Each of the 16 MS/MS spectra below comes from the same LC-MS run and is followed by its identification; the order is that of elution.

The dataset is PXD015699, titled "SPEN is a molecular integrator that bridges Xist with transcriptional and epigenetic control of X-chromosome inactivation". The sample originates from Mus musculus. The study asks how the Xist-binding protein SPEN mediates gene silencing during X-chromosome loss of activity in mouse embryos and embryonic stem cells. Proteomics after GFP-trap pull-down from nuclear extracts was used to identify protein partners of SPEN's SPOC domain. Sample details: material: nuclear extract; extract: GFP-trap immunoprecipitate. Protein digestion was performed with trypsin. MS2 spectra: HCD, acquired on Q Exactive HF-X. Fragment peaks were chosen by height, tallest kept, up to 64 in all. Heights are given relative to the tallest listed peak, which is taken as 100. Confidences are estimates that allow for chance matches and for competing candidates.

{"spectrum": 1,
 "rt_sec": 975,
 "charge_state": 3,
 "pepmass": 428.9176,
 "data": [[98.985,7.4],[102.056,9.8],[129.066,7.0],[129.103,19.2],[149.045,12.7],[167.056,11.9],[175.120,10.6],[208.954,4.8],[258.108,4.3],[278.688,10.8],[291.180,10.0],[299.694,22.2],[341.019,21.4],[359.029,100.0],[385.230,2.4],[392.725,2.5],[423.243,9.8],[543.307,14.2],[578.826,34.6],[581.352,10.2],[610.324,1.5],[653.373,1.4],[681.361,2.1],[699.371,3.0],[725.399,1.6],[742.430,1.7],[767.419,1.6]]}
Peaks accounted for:
ion	m/z
y10++	578.826
b5	543.307
y4++	278.688
y1	175.120
parent-NH3+++	423.243
immonium E	102.056
y6	742.430
y6-NH3	725.399
Call: KAETIGEKRPR
Assignment confidence: 90%
Organism: Mus musculus

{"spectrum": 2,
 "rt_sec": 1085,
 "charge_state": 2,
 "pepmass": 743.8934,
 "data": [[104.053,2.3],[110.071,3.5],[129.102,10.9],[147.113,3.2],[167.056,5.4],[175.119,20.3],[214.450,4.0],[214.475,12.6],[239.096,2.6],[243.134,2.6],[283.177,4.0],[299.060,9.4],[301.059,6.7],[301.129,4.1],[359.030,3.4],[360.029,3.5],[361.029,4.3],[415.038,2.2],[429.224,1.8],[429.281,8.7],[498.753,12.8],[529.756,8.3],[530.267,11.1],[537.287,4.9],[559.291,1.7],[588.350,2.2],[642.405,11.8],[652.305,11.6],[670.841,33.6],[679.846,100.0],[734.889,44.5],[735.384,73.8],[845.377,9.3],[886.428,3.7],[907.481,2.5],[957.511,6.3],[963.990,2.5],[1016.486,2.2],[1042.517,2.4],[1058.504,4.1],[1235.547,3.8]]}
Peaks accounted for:
ion	m/z
parent-NH3++	735.384
parent-H2O++	734.889
b12++	670.841
y6	642.405
y1-H2O	129.102
b7	845.377
y4	429.281
b9++	529.756
y9	957.511
b9	1058.504
internal-PGK	283.177
y1	147.113
b2	243.134
immonium M	104.053
Call: ELMRGEEGRPGKK
Assignment confidence: 90%
Organism: Mus musculus

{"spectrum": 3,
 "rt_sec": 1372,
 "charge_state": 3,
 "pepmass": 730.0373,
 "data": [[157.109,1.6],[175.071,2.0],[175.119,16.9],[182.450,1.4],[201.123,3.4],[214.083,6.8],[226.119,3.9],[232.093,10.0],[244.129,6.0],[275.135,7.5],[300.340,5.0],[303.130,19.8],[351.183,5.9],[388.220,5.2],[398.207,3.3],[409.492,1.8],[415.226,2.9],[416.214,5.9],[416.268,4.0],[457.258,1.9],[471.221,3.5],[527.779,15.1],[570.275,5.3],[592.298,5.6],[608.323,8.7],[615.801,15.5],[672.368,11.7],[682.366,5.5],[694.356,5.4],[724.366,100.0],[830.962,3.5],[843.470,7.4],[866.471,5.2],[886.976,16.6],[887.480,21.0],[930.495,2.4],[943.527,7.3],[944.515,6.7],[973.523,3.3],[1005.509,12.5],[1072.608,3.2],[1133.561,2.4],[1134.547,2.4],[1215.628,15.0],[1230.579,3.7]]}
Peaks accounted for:
ion	m/z
parent-NH3+++	724.366
y1	175.119
b10++	527.779
y8	1005.509
b11++	592.298
y5	682.366
y11++	694.356
y3	416.268
y9	1134.547
y1-H2O	157.109
Call: (+42.01)-SSGAGSRRPREPPEHELQR
Assignment confidence: 90%
Organism: Mus musculus

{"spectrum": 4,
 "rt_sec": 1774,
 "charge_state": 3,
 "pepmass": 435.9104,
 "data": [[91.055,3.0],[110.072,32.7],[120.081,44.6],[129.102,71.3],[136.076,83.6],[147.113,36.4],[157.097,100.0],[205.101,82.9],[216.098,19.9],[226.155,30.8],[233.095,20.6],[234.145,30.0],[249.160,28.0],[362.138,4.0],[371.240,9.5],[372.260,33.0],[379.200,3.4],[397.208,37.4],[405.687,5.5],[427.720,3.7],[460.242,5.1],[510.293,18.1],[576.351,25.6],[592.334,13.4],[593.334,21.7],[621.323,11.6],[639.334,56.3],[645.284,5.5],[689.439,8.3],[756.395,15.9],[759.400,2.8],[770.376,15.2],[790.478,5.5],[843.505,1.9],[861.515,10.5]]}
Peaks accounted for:
ion	m/z
y1-H2O	129.102
immonium F	120.081
y1	147.113
y3	372.260
y5	576.351
b2	216.098
b8-NH3	770.376
y8	861.515
y6	689.439
y7	790.478
y8-H2O	843.505
Call: SQTQATIGFPKK
Assignment confidence: 99%
Organism: Mus musculus
Probable co-eluting peptide: TMEIYSK, charge 2, m/z 436.22; its peaks: b2 233.095, y2 234.145, b3 362.138, y3 397.208, y4 510.293, y5 639.334

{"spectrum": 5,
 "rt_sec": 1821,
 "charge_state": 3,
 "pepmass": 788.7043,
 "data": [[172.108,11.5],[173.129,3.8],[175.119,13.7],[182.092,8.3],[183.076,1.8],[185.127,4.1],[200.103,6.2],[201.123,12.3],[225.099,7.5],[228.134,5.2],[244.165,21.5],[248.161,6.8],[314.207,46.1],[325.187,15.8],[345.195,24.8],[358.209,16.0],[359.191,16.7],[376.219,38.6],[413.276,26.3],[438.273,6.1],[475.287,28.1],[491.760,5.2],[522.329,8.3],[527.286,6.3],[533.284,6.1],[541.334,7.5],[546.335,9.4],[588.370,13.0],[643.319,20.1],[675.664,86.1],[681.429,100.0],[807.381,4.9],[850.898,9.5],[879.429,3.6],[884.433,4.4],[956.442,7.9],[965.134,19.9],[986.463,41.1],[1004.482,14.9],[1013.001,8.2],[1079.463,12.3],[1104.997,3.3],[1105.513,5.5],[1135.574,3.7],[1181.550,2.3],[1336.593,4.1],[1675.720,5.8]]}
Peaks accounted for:
ion	m/z
y16+++	675.664
y5++	345.195
y10++	643.319
y16-NH3++	1004.482
y1	175.119
b9	1079.463
y16++	1013.001
b2	225.099
y4	533.284
b14	1675.720
y18-NH3++	1105.513
y7-NH3	884.433
Call: HSDPWGRQDQQQPDRPFNR
Assignment confidence: 90%
Organism: Mus musculus

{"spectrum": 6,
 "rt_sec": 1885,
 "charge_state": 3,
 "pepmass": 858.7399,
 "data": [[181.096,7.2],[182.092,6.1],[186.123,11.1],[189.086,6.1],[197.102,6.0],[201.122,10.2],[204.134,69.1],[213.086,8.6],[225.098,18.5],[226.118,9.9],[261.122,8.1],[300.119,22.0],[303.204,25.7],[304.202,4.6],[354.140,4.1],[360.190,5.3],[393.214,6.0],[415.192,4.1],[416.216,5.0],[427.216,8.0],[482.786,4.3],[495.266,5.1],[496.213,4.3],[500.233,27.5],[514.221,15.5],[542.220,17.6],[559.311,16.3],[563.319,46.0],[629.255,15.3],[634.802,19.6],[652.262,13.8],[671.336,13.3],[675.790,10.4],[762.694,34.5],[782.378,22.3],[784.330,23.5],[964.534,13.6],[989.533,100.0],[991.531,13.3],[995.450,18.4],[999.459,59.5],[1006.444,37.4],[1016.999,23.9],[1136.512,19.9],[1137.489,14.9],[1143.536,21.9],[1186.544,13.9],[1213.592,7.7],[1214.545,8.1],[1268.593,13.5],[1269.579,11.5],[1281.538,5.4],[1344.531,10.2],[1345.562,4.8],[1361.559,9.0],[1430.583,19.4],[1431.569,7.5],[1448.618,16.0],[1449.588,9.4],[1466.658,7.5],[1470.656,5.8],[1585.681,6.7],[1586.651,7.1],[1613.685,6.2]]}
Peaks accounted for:
ion	m/z
y9	989.533
y2	204.134
y5	563.319
b20++	1006.444
y3	303.204
y20++	1016.999
b16-H2O++	784.330
b3-H2O	300.119
b22++	1136.512
b15-H2O	1430.583
internal-SH	225.098
b5	542.220
b15	1448.618
b6	629.255
y2-H2O	186.123
internal-VT	201.122
b14	1361.559
internal-PY	261.122
b24++	1214.545
internal-PVTE	427.216
b16	1585.681
b2	189.086
internal-SH-CO	197.102
internal-PYV	360.190
y9++	495.266
internal-ESH	354.140
Call: STESHSEVSSASTASHPVTEPYVGK
Assignment confidence: 90%
Organism: Mus musculus

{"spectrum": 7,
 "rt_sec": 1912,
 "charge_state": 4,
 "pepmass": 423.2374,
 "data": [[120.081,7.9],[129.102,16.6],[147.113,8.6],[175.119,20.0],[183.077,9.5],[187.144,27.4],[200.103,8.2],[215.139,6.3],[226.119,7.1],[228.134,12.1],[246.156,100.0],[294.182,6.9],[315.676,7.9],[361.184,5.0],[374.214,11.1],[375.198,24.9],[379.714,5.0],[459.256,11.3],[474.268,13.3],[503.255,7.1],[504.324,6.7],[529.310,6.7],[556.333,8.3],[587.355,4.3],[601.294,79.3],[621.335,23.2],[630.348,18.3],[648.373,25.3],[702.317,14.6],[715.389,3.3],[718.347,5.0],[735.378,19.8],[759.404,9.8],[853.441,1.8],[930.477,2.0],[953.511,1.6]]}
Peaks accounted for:
ion	m/z
y2	246.156
y1	175.119
internal-GGL	228.134
y4	374.214
internal-GAA	200.103
y5	503.255
Call: KYGGLKTPTQLEGAAR
Assignment confidence: 90%
Organism: Mus musculus

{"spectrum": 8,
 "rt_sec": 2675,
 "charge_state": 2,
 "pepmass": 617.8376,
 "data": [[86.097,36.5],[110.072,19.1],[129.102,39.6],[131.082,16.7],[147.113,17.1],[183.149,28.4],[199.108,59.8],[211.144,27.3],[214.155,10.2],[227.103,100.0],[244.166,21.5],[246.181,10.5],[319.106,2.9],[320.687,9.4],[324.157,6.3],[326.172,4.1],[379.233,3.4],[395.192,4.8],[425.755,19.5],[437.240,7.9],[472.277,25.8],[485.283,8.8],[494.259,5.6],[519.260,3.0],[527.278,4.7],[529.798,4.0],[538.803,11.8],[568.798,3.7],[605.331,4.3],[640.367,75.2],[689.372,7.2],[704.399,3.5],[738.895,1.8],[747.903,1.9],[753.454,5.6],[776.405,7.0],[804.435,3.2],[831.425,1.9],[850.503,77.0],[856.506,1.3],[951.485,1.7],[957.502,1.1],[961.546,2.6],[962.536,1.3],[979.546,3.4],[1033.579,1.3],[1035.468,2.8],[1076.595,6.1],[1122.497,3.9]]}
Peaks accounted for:
ion	m/z
internal-PE	227.103
y8	850.503
y6	640.367
internal-PE-CO	199.108
y1-H2O	129.102
immonium L/I	86.097
internal-PL-CO	183.149
internal-PL	211.144
y4	472.277
y8++	425.755
y1	147.113
a2	131.082
y10++	538.803
y2	246.181
y6++	320.687
internal-PEPL	437.240
internal-PEP	324.157
y10	1076.595
internal-PAPEV	494.259
y7	753.454
internal-APEP	395.192
internal-PEPLPA	605.331
internal-PEV	326.172
y10-H2O++	529.798
y9	979.546
internal-PLPA	379.233
Call: SAPEPLPAPEVK
Assignment confidence: 99%
Organism: Mus musculus

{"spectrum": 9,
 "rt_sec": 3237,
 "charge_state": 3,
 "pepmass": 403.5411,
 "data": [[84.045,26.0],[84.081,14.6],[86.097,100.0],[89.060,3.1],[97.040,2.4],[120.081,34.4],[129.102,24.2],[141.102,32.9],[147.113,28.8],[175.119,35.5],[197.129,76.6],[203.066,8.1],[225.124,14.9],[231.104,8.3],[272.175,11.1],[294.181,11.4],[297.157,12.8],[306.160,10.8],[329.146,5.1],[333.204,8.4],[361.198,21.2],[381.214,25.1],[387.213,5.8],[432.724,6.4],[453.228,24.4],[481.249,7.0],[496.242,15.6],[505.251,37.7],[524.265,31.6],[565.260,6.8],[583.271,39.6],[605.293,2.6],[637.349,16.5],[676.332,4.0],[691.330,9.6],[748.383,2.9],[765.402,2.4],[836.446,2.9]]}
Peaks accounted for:
ion	m/z
immonium L/I	86.097
y1	175.119
immonium F	120.081
y4	524.265
immonium Q-NH3	84.045
y3	453.228
y5	637.349
internal-PAQ	297.157
y2	306.160
y7	836.446
y6-NH3	748.383
y6	765.402
Call: SSTPAQLAFMR
Assignment confidence: 99%
Organism: Mus musculus

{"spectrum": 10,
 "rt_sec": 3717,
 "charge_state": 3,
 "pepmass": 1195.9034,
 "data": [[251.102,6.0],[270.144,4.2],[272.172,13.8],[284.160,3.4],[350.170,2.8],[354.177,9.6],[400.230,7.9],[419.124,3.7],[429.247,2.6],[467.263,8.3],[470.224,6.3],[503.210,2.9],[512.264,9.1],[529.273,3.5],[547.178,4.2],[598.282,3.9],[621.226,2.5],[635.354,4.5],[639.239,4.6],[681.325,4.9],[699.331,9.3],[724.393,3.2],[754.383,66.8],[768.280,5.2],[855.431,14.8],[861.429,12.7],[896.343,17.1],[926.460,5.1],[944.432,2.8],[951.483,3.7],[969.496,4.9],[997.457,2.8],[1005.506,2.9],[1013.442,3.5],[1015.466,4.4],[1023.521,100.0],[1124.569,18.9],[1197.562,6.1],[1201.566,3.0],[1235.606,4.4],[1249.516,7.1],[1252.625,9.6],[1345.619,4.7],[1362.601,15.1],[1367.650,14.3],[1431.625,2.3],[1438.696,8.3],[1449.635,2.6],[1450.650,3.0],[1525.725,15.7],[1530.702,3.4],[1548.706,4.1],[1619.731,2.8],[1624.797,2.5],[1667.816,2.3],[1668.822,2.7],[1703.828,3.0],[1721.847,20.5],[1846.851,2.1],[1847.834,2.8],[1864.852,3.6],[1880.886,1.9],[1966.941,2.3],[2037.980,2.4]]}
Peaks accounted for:
ion	m/z
y9	1023.521
y6	754.383
y16	1721.847
y10	1124.569
b8	896.343
y14	1525.725
b12	1362.601
y7	855.431
y12	1367.650
y2	272.172
y16++	861.429
internal-QPQ	354.177
y11	1252.625
y9++	512.264
internal-PQQI	467.263
y13	1438.696
y3	400.230
b11	1249.516
internal-PVSAD	470.224
b2	251.102
b7	768.280
y8	926.460
b6	639.239
y11-NH3	1235.606
internal-TPA	270.144
b14	1548.706
internal-PVSADQ	598.282
internal-CGEE	419.124
b18	1864.852
y4	529.273
internal-PVS	284.160
b14-H2O	1530.702
b13 isotope	1450.650
y16-H2O	1703.828
y9-H2O	1005.506
b15	1619.731
b3	350.170
b13	1449.635
y15	1624.797
y20	2037.980
y19	1966.941
b13-H2O	1431.625
Call: SYVCGEEQPQQISVASGTPVSADQTPATPQEQPR
Assignment confidence: 90%
Organism: Mus musculus

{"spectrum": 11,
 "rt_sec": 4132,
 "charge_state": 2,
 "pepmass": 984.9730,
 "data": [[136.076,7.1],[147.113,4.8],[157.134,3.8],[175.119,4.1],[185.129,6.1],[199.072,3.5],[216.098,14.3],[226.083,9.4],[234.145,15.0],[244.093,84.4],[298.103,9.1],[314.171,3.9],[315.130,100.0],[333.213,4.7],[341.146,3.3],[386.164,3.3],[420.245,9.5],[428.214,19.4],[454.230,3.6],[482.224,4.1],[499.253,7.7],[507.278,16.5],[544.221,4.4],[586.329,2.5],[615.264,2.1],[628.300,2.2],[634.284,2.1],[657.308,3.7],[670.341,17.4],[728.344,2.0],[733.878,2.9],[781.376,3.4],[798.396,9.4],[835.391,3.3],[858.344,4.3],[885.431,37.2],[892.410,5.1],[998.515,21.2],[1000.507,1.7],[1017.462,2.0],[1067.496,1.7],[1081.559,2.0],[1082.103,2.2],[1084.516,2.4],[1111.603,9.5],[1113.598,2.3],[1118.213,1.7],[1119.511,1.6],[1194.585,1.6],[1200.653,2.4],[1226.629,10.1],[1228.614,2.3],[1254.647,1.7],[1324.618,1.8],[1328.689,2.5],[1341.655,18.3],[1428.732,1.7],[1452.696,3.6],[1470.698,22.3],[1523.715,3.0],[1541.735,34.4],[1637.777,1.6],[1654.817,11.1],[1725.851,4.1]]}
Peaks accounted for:
ion	m/z
b3	315.130
b2	244.093
y8	885.431
y14	1541.735
y13	1470.698
y9	998.515
b4	428.214
y12	1341.655
y6	670.341
y5	507.278
y2	234.145
a2	216.098
y15	1654.817
y11	1226.629
y4	420.245
y10	1111.603
b2-H2O	226.083
y7	798.396
b3-NH3	298.103
b5	499.253
immonium Y	136.076
internal-AL	185.129
y1	147.113
y3	333.213
b8	858.344
y16	1725.851
b5-NH3	482.224
internal-EAL	314.171
internal-AL-CO	157.134
y13-H2O	1452.696
y7-NH3	781.376
y14-H2O	1523.715
b10	1084.516
b6	628.300
y12-NH3	1324.618
b10-NH3	1067.496
y15-NH3	1637.777
Call: NEALAEDDLLSQYSSVSK
Assignment confidence: 99%
Organism: Mus musculus

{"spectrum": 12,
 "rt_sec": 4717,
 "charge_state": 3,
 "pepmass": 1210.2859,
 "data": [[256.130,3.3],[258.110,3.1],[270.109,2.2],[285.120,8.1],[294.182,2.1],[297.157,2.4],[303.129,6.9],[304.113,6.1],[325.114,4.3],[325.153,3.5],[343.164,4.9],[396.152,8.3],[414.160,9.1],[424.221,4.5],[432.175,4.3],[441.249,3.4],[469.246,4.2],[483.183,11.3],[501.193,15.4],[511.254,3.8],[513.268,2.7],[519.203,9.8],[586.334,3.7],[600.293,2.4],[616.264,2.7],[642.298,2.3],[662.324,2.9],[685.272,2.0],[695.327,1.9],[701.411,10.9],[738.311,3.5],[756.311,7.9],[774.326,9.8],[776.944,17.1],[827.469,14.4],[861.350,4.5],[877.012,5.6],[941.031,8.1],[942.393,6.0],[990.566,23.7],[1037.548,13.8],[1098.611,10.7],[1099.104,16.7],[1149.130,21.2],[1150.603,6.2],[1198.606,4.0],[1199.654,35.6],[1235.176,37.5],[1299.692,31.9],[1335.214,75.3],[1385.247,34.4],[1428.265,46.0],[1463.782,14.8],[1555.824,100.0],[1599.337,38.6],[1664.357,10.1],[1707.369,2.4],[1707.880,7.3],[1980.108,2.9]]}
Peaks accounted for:
ion	m/z
y29++	1555.824
y24++	1335.214
y26++	1428.265
y30++	1599.337
y22++	1235.176
y21++	1199.654
y23++	1299.692
y17++	990.566
y20++	1149.130
y13++	776.944
y19++ isotope	1099.104
b6-H2O	501.193
y27++	1463.782
y14++	827.469
y5	701.411
y19++	1098.611
b9	774.326
b6	519.203
b5-H2O	414.160
b4-H2O	285.120
y16++	941.031
b9-H2O	756.311
y32++ isotope	1707.880
b4	303.129
internal-SES	304.113
y15++	877.012
internal-DVQ	343.164
b10	861.350
b5	432.175
internal-PSA	256.130
internal-EQ	258.110
y17	1980.108
internal-PSASVA	513.268
b7	616.264
y32++	1707.369
b8-H2O	685.272
Call: GSASESPSASVAEATTTDVQVTPTALLQLDREQIR
Assignment confidence: 99%
Organism: Mus musculus

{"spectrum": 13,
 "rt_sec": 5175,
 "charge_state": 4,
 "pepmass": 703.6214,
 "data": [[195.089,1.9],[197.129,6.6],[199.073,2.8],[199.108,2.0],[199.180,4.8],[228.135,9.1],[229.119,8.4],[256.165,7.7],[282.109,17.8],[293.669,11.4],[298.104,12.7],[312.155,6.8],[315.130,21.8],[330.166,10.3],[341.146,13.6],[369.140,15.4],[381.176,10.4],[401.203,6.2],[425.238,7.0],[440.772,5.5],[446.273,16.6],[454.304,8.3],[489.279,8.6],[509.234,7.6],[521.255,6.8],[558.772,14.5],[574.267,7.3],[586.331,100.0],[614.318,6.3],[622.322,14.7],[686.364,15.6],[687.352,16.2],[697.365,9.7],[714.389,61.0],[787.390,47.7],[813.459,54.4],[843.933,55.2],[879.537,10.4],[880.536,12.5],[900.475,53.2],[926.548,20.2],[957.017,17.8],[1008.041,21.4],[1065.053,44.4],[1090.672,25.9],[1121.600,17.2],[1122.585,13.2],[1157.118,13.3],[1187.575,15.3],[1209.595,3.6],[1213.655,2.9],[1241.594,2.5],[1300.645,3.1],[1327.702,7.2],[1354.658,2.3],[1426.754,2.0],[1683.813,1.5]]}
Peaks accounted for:
ion	m/z
y14++	843.933
y15++	900.475
y13++	787.390
y18++	1065.053
b3	315.130
y16++	957.017
y19++	1121.600
y4	446.273
y11++	686.364
b4-NH3	369.140
y20++	1157.118
b3-NH3	298.104
internal-IDT	330.166
internal-ALA	256.165
internal-IDT-H2O	312.155
internal-AIDT	401.203
y21++	1213.655
Call: ANEALAIDTLLISDELFRHQDVATR
Assignment confidence: 90%
Organism: Mus musculus

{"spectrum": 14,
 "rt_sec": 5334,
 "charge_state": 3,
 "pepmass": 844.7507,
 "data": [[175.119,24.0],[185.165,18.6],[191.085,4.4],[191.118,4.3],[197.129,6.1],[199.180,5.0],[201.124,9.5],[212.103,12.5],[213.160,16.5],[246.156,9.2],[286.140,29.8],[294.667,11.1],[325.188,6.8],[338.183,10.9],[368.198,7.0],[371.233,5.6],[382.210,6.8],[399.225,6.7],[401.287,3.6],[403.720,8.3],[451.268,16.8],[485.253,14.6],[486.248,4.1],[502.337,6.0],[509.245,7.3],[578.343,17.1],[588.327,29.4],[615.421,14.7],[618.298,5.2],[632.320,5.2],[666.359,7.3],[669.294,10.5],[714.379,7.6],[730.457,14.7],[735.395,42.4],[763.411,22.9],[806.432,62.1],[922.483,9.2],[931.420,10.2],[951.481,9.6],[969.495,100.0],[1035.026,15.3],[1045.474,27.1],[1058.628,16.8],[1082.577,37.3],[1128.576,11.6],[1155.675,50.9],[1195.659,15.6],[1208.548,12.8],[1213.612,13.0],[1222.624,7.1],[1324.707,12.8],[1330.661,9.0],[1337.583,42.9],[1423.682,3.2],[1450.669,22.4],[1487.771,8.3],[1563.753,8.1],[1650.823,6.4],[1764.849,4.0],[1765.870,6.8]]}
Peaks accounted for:
ion	m/z
y7	969.495
y6	806.432
b11	1337.583
y5	735.395
y8	1082.577
b3	286.140
y4	588.327
b9	1045.474
y1	175.119
b12	1450.669
y3	451.268
y9	1195.659
y7++	485.253
y10	1324.707
b10	1208.548
y4++	294.667
y2	338.183
b11++	669.294
y14++	951.481
y6++	403.720
y11	1487.771
b13	1563.753
y5++	368.198
b4	399.225
y12	1650.823
Call: AVDLMTHNYYELLYAFHIYR
Assignment confidence: 99%
Organism: Mus musculus

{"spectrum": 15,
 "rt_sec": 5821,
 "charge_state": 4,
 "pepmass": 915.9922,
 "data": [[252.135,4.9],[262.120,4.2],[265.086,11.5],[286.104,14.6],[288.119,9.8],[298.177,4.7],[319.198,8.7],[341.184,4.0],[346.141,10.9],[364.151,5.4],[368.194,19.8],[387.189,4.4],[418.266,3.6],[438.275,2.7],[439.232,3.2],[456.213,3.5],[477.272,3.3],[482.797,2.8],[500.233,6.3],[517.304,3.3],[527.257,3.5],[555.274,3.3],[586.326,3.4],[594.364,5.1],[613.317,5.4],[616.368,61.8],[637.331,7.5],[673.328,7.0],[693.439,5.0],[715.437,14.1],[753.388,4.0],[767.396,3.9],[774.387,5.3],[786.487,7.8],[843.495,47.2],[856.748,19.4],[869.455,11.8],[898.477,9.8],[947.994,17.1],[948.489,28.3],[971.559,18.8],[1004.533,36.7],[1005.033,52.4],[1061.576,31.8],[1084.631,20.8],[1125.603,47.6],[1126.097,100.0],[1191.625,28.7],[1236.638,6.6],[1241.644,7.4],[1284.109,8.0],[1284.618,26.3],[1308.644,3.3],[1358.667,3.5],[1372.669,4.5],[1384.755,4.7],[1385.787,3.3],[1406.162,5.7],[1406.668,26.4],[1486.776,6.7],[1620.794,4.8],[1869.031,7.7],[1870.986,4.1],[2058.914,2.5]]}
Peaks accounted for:
ion	m/z
y6	616.368
y9	843.495
y22-NH3++	1061.576
y11	1084.631
internal-PAAQ	368.194
y10	971.559
b3-H2O	286.104
y7	715.437
y3	319.198
y8	786.487
y19	1869.031
b5	500.233
b6	613.317
internal-PVIANV	594.364
internal-TPV	298.177
y14	1384.755
y4	418.266
y10-H2O++	477.272
Call: DSTPVIANVVSLASAPAAQPTANTNSVLQGAVPTVTAK
Assignment confidence: 90%
Organism: Mus musculus

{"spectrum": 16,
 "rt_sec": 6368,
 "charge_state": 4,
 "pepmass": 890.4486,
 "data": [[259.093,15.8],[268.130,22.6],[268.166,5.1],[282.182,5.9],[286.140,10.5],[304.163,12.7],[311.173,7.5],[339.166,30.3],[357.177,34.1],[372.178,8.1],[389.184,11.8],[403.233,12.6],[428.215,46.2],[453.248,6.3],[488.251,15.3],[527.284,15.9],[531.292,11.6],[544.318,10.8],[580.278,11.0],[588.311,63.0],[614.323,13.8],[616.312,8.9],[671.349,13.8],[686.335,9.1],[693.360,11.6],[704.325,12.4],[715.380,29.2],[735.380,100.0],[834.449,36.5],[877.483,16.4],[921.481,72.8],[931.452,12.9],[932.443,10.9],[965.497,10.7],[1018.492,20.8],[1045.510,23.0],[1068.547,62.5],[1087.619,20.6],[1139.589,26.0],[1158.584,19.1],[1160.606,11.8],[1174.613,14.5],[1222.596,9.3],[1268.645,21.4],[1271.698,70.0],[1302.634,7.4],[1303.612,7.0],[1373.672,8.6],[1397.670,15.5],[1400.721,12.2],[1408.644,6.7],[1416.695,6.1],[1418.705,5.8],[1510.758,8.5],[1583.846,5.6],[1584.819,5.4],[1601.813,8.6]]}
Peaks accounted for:
ion	m/z
y13	1271.698
b5	428.215
b4	357.177
b4-H2O	339.166
b3-H2O	268.130
y11	1087.619
y9	877.483
b6	527.284
b14-NH3	1397.670
internal-PSDYLQ	704.325
y7	693.360
y6	580.278
y11++	544.318
b3	286.140
y16	1601.813
internal-PAAA	311.173
internal-PLA	282.182
Call: (+42.01)-AATAAVSPSDYLQPAAATTQDSQPSPLALLAATCSK
Assignment confidence: 90%
Organism: Mus musculus
Probable co-eluting peptide: NLPQYVSNELLEEAFSVFGQVER, charge 3, m/z 890.11; its peaks: y2 304.163, y3 403.233, b4 453.248, y4 531.292, y5 588.311, b5 616.312, b6 715.380, y6 735.380, y7 834.449, y8 921.481, y9 1068.547, y10 1139.589, b10 1158.584, y13 1510.758